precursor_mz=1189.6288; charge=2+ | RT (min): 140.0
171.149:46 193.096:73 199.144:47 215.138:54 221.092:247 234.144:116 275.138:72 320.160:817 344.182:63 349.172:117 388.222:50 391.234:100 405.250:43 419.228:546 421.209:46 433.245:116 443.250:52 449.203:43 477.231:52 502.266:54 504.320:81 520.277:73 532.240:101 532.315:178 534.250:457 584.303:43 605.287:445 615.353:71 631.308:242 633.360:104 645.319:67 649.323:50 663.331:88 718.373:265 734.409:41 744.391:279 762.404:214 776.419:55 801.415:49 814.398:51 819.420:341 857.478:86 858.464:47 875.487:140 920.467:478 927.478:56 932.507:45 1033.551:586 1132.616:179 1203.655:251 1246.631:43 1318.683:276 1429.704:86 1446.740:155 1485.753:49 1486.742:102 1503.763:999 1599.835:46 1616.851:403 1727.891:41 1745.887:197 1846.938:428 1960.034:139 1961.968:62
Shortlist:
  GYVVITEIGQDAVLTTLAGQDSK (prob. 99%)
Modifications: none
Monoisotopic mass: 2377.2377 Da
Error: +2.3 ppm
Explained intensity: 87%
Bonds covered: 20 of 22
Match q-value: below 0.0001
Protein's organism: Aquifex aeolicus
Measured neutral mass: 2377.243 Da
Order not fixed by the main ion series: G1-Y2, S22-K23
Assigned peaks: {"1503.763": "y15", "320.160": "b3", "1033.551": "y10", "419.228": "b4", "920.467": "y9", "534.250": "y5", "605.287": "y6", "1846.938": "y18", "1616.851": "y16", "819.420": "y8", "744.391": "b7-H2O", "1318.683": "y13", "718.373": "y7", "1203.655": "y12", "221.092": "b2", "762.404": "b7", "1745.887": "y17", "1132.616": "y11", "532.315": "b5", "1446.740": "y14", "875.487": "b8", "1960.034": "y19", "349.172": "y3", "234.144": "y2", "633.360": "b6", "1486.742": "y15-NH3", "391.234": "a4", "1429.704": "y14-NH3", "857.478": "b8-H2O", "504.320": "a5", "193.096": "a2", "615.353": "b6-H2O", "344.182": "internal ITE", "215.138": "internal IT", "443.250": "internal VITE", "477.231": "y4", "1485.753": "y15-H2O", "801.415": "y8-H2O", "199.144": "internal VV", "171.149": "internal VV-CO", "932.507": "b9", "1246.631": "b12", "734.409": "a7", "1727.891": "y17-H2O"}

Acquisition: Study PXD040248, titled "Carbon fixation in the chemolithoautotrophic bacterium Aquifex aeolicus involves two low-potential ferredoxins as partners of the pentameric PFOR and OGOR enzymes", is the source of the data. The sample comes from Aquifex aeolicus. Experimental condition: strain: VF5; material: cells; medium: SME mineral medium with thiosulfate under H2/CO2; time: late exponential phase; extract: total protein extract (5% SDS), S-Trap digestion. The digest was prepared with trypsin. Run on Q Exactive, fragmented with HCD.